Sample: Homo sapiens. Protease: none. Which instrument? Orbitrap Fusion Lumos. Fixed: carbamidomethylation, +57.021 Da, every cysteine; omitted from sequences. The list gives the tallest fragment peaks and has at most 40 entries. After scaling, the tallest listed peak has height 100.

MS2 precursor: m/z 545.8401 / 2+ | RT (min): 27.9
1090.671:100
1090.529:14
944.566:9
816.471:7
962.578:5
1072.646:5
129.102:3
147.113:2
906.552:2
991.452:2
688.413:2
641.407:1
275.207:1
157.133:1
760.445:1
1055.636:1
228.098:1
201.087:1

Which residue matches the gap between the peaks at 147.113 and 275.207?
Gap: 128.094 | Match: lysine (K) | Residue mass: 128.095

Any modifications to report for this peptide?
Negative.

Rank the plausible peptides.
* ALYRLAQKK (0.99)

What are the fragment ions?
1090.671: parent, 944.566: b8, 816.471: b7, 129.102: y1-H2O, 147.113: y1, 906.552: y7, 688.413: b6, 275.207: y2, 157.133: a2

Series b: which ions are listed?
b6, b7 and b8.